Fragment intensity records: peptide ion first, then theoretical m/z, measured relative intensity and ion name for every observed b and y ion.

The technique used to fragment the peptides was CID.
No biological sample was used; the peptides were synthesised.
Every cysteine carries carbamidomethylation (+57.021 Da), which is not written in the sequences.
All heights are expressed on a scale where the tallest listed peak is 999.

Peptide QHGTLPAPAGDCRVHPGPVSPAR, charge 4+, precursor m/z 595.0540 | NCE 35
BEGIN PEAKS
- 175.119 | 4 (y1)
- 246.156 | 1 (y2)
- 265.158 | 1 (y5²⁺)
- 266.125 | 14 (b2)
- 313.685 | 126 (y6²⁺)
- 323.146 | 14 (b3)
- 339.526 | 5 (y10³⁺)
- 342.195 | 11 (y7²⁺)
- 343.209 | 14 (y3)
- 353.188 | 6 (b7²⁺)
- 390.722 | 653 (y8²⁺)
- 391.560 | 62 (y11³⁺)
- 424.194 | 9 (b4)
- 430.241 | 50 (y4)
- 437.233 | 11 (b9²⁺)
- 444.903 | 152 (y12³⁺)
- 454.551 | 10 (b13³⁺)
- 459.251 | 18 (y9²⁺)
- 465.743 | 9 (b10²⁺)
- 483.246 | 6 (y13³⁺)
- 487.574 | 16 (b14³⁺)
- 502.253 | 91 (y14³⁺)
- 508.785 | 21 (y10²⁺)
- 523.257 | 19 (b11²⁺)
- 529.309 | 40 (y5)
- 533.260 | 29 (b15³⁺)
- 537.278 | 40 (b5)
- 558.283 | 419 (y16³⁺)
- 581.962 | 149 (y17³⁺)
- 584.618 | 24 (b17³⁺)
- 586.836 | 999 (y11²⁺)
- 603.272 | 5 (b12²⁺)
- 614.313 | 643 (y18³⁺)
- 616.969 | 10 (b18³⁺)
- 626.362 | 97 (y6)
- 634.331 | 9 (b6)
- 649.992 | 8 (b19³⁺)
- 652.007 | 142 (y19³⁺)
- 666.851 | 54 (y12²⁺)
- 679.002 | 24 (b20³⁺)
- 681.323 | 5 (b13²⁺)
- 683.383 | 56 (y7)
- 685.690 | 57 (y20³⁺)
- 704.697 | 414 (y21³⁺)
- 705.368 | 242 (b7)
- 711.353 | 12 (b21³⁺)
- 724.365 | 22 (y13²⁺)
- 730.857 | 16 (b14²⁺)
- 735.032 | 20 (b22³⁺)
- 750.383 | 31 (y22³⁺)
- 752.875 | 64 (y14²⁺)
- 780.436 | 38 (y8)
- 788.394 | 54 (y15²⁺)
- 799.386 | 72 (b15²⁺)
- 836.920 | 135 (y16²⁺)
- 847.913 | 5 (b16²⁺)
- 872.439 | 12 (y17²⁺)
- 873.458 | 11 (b9)
- 876.423 | 11 (b17²⁺)
- 917.495 | 6 (y9)
- 920.965 | 40 (y18²⁺)
- 924.950 | 3 (b18²⁺)
- 930.479 | 6 (b10)
- 974.484 | 3 (b19²⁺)
- 977.507 | 7 (y19²⁺)
- 1016.564 | 9 (y10)
- 1045.506 | 6 (b11)
- 1056.542 | 3 (y21²⁺)
- 1066.526 | 2 (b21²⁺)
END PEAKS

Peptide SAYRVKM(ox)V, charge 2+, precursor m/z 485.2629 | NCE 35
BEGIN PEAKS
- 159.076 | 39 (b2)
- 246.646 | 1 (y4²⁺)
- 265.122 | 273 (y2)
- 289.158 | 1 (b5²⁺)
- 322.140 | 9 (b3)
- 324.697 | 5 (y5²⁺)
- 353.206 | 12 (b6²⁺)
- 393.217 | 75 (y3)
- 406.228 | 225 (y6²⁺)
- 426.723 | 414 (b7²⁺)
- 441.747 | 55 (y7²⁺)
- 478.241 | 98 (b4)
- 492.285 | 14 (y4)
- 577.309 | 106 (b5)
- 648.386 | 66 (y5)
- 705.404 | 999 (b6)
- 811.449 | 146 (y6)
- 852.440 | 6 (b7)
- 882.487 | 4 (y7)
END PEAKS

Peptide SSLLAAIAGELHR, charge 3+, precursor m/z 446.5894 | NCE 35
BEGIN PEAKS
- 156.593 | 1 (y2²⁺)
- 175.071 | 70 (b2)
- 175.119 | 70 (y1)
- 213.135 | 2 (y3²⁺)
- 277.656 | 2 (y4²⁺)
- 288.155 | 35 (b3)
- 306.167 | 19 (y5²⁺)
- 312.178 | 10 (y2)
- 341.685 | 29 (y6²⁺)
- 398.227 | 25 (y7²⁺)
- 401.239 | 40 (b4)
- 425.262 | 17 (y3)
- 433.746 | 74 (y8²⁺)
- 469.264 | 230 (y9²⁺)
- 472.277 | 12 (b5)
- 525.806 | 373 (y10²⁺)
- 543.314 | 5 (b6)
- 554.305 | 7 (y4)
- 582.348 | 999 (y11²⁺)
- 611.326 | 32 (y5)
- 625.864 | 66 (y12²⁺)
- 656.398 | 5 (b7)
- 682.363 | 21 (y6)
- 727.435 | 2 (b8)
- 784.456 | 1 (b9)
- 795.447 | 4 (y7)
- 866.484 | 1 (y8)
- 913.499 | 1 (b10)
- 937.521 | 1 (y9)
- 1050.605 | 1 (y10)
END PEAKS

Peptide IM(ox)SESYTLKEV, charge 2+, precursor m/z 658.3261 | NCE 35
BEGIN PEAKS
- 247.129 | 51 (y2)
- 261.127 | 138 (b2)
- 295.181 | 23 (y5²⁺)
- 348.159 | 45 (b3)
- 375.224 | 226 (y3)
- 420.229 | 4 (y7²⁺)
- 477.201 | 40 (b4)
- 488.308 | 202 (y4)
- 528.266 | 38 (y9²⁺)
- 564.233 | 81 (b5)
- 599.787 | 999 (b10²⁺)
- 601.784 | 169 (y10²⁺)
- 727.297 | 45 (b6)
- 752.419 | 63 (y6)
- 828.344 | 13 (b7)
- 839.451 | 116 (y7)
- 941.428 | 116 (b8)
- 968.494 | 191 (y8)
- 1055.526 | 456 (y9)
- 1069.523 | 193 (b9)
- 1198.566 | 22 (b10)
- 1202.561 | 52 (y10)
END PEAKS

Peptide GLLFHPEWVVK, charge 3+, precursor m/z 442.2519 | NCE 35
BEGIN PEAKS
- 147.113 | 3 (y1)
- 171.113 | 101 (b2)
- 173.128 | 1 (y3²⁺)
- 246.181 | 1 (y2)
- 284.197 | 37 (b3)
- 345.250 | 1 (y3)
- 379.216 | 14 (y6²⁺)
- 431.265 | 3 (b4)
- 447.745 | 16 (y7²⁺)
- 521.279 | 217 (y8²⁺)
- 531.329 | 2 (y4)
- 540.287 | 1 (b9²⁺)
- 568.324 | 6 (b5)
- 577.821 | 999 (y9²⁺)
- 634.364 | 1 (y10²⁺)
- 660.372 | 1 (y5)
- 757.424 | 18 (y6)
- 794.420 | 1 (b7)
- 894.483 | 1 (y7)
- 1079.567 | 1 (b9)
END PEAKS

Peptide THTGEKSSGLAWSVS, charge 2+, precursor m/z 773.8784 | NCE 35
BEGIN PEAKS
- 239.114 | 68 (b2)
- 292.150 | 11 (y3)
- 340.162 | 34 (b3)
- 371.180 | 10 (b7²⁺)
- 397.183 | 11 (b4)
- 443.207 | 7 (b9²⁺)
- 478.230 | 61 (y4)
- 499.749 | 19 (b10²⁺)
- 511.269 | 7 (y10²⁺)
- 526.226 | 71 (b5)
- 535.267 | 37 (b11²⁺)
- 549.267 | 38 (y5)
- 604.301 | 19 (y12²⁺)
- 628.307 | 507 (b12²⁺)
- 654.321 | 131 (b6)
- 671.823 | 554 (b13²⁺)
- 719.372 | 48 (y7)
- 721.357 | 999 (b14²⁺)
- 723.355 | 66 (y14²⁺)
- 741.353 | 70 (b7)
- 806.404 | 15 (y8)
- 828.385 | 34 (b8)
- 885.406 | 17 (b9)
- 893.436 | 19 (y9)
- 998.490 | 165 (b10)
- 1021.531 | 34 (y10)
- 1069.527 | 223 (b11)
- 1150.574 | 11 (y11)
- 1207.595 | 91 (y12)
- 1255.607 | 119 (b12)
- 1308.643 | 171 (y13)
- 1342.639 | 14 (b13)
END PEAKS

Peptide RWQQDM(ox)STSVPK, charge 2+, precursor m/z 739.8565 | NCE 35
BEGIN PEAKS
- 244.166 | 351 (y2)
- 309.676 | 1 (y6²⁺)
- 343.188 | 32 (b2)
- 343.234 | 32 (y3)
- 430.266 | 16 (y4)
- 431.187 | 18 (b6²⁺)
- 471.246 | 28 (b3)
- 474.703 | 6 (b7²⁺)
- 525.227 | 14 (b8²⁺)
- 531.314 | 9 (y5)
- 568.743 | 9 (b9²⁺)
- 568.766 | 9 (y10²⁺)
- 599.305 | 40 (b4)
- 618.277 | 31 (b10²⁺)
- 618.346 | 31 (y6)
- 661.806 | 5 (y11²⁺)
- 666.804 | 6 (b11²⁺)
- 714.332 | 331 (b5)
- 765.381 | 159 (y7)
- 861.367 | 43 (b6)
- 880.408 | 13 (y8)
- 948.399 | 16 (b7)
- 1008.467 | 4 (y9)
- 1049.447 | 31 (b8)
- 1136.479 | 86 (b9)
- 1136.525 | 86 (y10)
- 1235.547 | 999 (b10)
- 1322.604 | 18 (y11)
END PEAKS